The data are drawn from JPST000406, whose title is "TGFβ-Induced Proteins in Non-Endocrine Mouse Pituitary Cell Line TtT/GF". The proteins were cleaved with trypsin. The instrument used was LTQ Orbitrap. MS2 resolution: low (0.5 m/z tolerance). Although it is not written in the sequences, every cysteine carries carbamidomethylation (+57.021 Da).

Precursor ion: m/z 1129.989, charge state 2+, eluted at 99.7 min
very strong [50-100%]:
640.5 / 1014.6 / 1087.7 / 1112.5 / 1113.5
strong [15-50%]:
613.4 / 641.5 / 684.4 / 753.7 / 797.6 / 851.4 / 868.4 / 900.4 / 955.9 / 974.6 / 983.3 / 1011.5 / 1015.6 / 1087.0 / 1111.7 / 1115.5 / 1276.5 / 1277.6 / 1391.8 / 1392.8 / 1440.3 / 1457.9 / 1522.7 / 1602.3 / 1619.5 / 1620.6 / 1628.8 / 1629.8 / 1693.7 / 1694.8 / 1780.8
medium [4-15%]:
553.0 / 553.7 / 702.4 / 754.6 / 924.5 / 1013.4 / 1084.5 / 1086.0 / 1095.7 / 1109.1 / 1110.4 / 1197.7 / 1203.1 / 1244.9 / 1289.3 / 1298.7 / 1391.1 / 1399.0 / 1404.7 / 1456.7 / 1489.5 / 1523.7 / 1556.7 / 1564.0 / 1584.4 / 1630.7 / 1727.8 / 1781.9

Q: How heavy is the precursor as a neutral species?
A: The m/z less the proton mass (1.00728), all multiplied by 2, is 2257.963 Da.

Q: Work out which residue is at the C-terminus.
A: That is arginine (R).

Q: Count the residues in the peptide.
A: It has 19 residues.

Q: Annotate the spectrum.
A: 640.5 is y5, 753.7 is y6 +I, 900.4 is y7 +F, 1014.6 is y8 +N, 1276.5 is y10 +FD, 1391.8 is y11 +D, 1522.7 is y12 +M, 1693.7 is y14 +GN, 1780.8 is y15 +S, 868.4 is b8, 983.3 is b9 +D, 1619.5 is b14, 851.4 is b8-NH3, 1489.5 is b13-NH3, 1112.5 is b10-H2O or y9-NH3, 641.5 is y5 iso1, 754.6 is y6 iso1, 1015.6 is y8 iso1, 1277.6 is y10 iso1, 1392.8 is y11 iso1, 1523.7 is y12 iso1, 1620.6 is b14 iso1, 1694.8 is y14 iso1, 1781.9 is y15 iso1

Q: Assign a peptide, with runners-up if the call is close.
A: YADESGNMDFDNFISCLVR[Label:13C(6)]
How sure: 0.99
Competing matches: none close

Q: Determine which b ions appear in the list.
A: b8, b9 and b14.

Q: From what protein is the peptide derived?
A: Calpain small subunit 1 (Capns1, O88456), residues 217 to 235.

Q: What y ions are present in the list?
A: y5, y6, y7, y8, y10, y11, y12, y14 and y15.

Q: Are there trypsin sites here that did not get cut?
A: Zero missed sites.